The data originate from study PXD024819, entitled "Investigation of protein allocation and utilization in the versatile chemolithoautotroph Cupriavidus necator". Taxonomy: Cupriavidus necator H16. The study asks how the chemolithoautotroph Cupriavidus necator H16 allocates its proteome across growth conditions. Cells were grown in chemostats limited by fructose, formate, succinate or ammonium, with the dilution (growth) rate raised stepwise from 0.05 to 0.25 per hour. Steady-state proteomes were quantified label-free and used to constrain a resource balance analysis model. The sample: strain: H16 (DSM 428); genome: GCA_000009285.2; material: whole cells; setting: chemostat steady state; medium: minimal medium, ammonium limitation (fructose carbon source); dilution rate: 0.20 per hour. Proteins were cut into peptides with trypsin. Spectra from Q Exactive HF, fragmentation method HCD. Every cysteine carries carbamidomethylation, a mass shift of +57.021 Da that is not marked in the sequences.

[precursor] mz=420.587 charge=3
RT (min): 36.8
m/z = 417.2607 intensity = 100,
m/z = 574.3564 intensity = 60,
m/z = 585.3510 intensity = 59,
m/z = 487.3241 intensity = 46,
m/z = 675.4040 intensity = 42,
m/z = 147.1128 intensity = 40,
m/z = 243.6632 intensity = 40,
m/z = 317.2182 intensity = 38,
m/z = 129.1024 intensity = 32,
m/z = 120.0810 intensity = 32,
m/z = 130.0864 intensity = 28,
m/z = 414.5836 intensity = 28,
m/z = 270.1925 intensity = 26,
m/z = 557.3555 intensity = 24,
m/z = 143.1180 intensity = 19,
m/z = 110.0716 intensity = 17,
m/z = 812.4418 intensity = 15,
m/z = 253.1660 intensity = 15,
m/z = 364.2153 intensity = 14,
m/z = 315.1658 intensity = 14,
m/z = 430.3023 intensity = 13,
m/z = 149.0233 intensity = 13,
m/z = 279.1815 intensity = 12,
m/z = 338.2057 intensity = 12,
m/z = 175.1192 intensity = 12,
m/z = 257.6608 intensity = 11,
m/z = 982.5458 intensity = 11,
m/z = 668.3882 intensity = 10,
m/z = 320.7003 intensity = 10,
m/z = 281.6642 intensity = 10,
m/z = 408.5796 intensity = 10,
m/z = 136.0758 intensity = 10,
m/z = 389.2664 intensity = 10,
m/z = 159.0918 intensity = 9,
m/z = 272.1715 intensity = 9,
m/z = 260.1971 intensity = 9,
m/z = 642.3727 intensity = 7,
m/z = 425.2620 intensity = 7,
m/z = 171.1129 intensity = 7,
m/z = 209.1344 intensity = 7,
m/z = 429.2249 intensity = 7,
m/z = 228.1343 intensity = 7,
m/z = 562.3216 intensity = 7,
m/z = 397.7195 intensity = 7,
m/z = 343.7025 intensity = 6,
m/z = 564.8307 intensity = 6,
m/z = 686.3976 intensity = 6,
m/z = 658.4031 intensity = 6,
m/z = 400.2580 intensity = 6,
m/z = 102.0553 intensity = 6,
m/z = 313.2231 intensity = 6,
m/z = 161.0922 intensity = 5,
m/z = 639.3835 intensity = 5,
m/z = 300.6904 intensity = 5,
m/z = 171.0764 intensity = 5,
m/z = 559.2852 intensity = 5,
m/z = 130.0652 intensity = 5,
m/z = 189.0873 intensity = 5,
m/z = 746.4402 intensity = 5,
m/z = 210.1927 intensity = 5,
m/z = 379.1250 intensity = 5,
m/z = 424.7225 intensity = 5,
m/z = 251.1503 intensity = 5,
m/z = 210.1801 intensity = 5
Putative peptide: IRFPATSGIGIK (0.99)
PTMs: none | Elemental formula: C58H98N16O15 | Theoretical neutral mass: 1258.7398 Da | Protein match: Isocitrate dehydrogenase [NADP] (icd1, Q0K790) | Measured neutral mass: 1258.739 Da | Residues the ladder does not order: I1-R2
Fragment matches:
immonium F: 120.0810
y(1)-H2O: 129.1024
y(1)-NH3: 130.0864
int. GI-CO: 143.1180
y(1): 147.1128
int. TS-CO: 161.0922
int. TS-H2O: 171.0764
int. GI: 171.1129
int. TS: 189.0873
b(3)++: 209.1344
int. GIG: 228.1343
b(2)-NH3: 253.1660
b(4)++: 257.6608
y(2): 260.1971
b(2): 270.1925
int. SGIG: 315.1658
y(3): 317.2182
y(7)++: 338.2057
b(6)++: 343.7025
a(3): 389.2664
p-H2O+++: 414.5836
b(3): 417.2607
y(4): 430.3023
y(5): 487.3241
a(5): 557.3555
y(11)-H2O++: 564.8307
y(6): 574.3564
b(5): 585.3510
a(6): 658.4031
b(6)-H2O: 668.3882
y(7): 675.4040
b(6): 686.3976
y(8): 746.4402
b(8)-H2O: 812.4418
b(10)-H2O: 982.5458